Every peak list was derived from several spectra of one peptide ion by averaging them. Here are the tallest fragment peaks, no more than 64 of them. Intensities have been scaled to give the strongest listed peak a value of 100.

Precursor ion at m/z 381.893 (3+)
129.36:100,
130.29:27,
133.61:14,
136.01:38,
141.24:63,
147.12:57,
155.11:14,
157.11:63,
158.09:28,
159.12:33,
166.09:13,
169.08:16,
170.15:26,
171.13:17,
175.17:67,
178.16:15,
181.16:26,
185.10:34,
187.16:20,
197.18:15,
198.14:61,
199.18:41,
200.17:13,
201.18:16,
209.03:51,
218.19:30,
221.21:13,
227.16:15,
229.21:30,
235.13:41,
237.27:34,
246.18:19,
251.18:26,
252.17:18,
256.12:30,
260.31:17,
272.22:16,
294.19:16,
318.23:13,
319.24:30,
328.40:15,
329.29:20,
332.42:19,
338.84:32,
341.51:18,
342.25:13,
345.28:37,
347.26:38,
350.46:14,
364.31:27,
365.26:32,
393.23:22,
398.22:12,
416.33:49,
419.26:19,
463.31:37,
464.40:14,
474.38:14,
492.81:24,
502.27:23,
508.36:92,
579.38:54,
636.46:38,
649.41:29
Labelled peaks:
mz,ion
147.12,y1+
201.18,y2-NH3+
218.19,y2+
227.16,b2+
319.24,y3+
341.51,y6++
364.31,b3+
398.22,y4-H2O+
416.33,y4+
463.31,b4+
464.40,b4+ isotope
Candidate peptides:
1) LLHVQHPTAK (confident)
Modifications: none
Theoretical neutral mass: 1142.6560 Da
Matched intensity: 16%
Backbone bonds with an ion: 7 of 9
Stretches of unproven order: Q5-H6

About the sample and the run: Origin (species): Zea mays. Ion dissociation was performed by HCD. Fragment m/z values are accurate only to about 0.5.